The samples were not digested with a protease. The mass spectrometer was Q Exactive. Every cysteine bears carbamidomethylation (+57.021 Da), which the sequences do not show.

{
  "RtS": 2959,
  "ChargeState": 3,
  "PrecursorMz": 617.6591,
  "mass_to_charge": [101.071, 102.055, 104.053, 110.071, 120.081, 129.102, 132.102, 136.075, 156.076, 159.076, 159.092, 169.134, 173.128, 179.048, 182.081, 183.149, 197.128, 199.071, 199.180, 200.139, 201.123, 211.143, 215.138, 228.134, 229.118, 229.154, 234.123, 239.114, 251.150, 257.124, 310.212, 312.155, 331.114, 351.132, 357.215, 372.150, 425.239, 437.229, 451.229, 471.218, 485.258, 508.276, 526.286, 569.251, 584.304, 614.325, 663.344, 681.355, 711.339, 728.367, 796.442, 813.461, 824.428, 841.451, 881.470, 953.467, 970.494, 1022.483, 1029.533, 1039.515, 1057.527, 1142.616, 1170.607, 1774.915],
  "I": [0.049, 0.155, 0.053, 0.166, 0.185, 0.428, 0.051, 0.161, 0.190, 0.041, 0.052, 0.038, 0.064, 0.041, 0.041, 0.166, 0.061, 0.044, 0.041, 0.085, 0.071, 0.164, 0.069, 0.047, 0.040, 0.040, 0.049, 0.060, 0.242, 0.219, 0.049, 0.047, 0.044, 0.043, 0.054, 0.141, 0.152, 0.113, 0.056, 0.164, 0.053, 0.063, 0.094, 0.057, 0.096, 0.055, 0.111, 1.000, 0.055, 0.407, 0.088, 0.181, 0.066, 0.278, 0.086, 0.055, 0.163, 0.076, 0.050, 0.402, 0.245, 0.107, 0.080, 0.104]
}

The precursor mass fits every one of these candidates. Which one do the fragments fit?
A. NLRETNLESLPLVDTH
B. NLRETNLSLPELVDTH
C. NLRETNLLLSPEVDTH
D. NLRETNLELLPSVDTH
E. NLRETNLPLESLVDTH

A, namely NLRETNLESLPLVDTH. Matched b and y ions per candidate: 14 for A, 9 for B, 8 for C, 10 for D and 9 for E.

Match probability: 99%
Fragment matches:
681.355,y6
728.367,b6
1039.515,b9-H2O
841.451,b7
1057.527,b9
257.124,y2
156.076,y1
813.461,a7
110.071,Imm-H
183.149,int. LP-CO
471.218,y4
211.143,int. LP
970.494,b8
102.055,Imm-E
425.239,int. PLVD
372.150,y3
663.344,y6-H2O
1142.616,a10
584.304,y5
526.286,int. PLVDT
881.470,y8
200.139,a2
1170.607,b10
201.123,int. SL
824.428,b7-NH3
173.128,int. SL-CO
239.114,y2-H2O
614.325,b5
953.467,b8-NH3
711.339,b6-NH3
1029.533,a9
310.212,int. PLV
228.134,b2